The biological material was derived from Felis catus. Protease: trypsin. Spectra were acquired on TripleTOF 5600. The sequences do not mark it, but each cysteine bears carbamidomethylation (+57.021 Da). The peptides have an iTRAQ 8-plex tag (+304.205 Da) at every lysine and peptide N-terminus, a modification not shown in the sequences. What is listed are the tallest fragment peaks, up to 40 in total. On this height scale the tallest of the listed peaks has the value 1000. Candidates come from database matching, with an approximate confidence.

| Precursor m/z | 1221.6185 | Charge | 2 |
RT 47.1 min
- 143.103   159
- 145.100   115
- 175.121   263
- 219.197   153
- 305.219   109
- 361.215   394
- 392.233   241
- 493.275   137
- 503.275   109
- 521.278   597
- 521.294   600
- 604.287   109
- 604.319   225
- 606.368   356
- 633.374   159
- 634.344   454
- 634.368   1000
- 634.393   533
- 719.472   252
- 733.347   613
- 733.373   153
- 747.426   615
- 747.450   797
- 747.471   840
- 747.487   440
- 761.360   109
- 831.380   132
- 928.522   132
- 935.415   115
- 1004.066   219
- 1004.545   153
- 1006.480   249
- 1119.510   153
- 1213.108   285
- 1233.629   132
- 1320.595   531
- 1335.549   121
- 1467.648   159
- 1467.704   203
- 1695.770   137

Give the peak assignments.
y(1) 175.12, y(3) 361.22, y(6) 733.35, y(8) 935.42, y(10) 1119.51, y(12) 1320.60, y(13) 1467.65, y(15) 1695.77, b(2) 521.29, b(3) 634.37, b(4) 747.45, b(2)-H2O 503.28, a(3) 606.37, prec-NH3 2+ 1213.11

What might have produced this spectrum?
{"SEIIPMFSNLASDEQDSVR": "near certain"}

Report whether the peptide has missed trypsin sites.
None were missed.

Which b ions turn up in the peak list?
b2, b3 and b4.

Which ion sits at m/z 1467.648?
m/z 1467.648 = y(13); the last 13 residues (FSNLASDEQDSVR), charge 1+.

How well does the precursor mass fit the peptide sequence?
Since the calculated m/z is 1221.6098, the error works out to +7.1 ppm.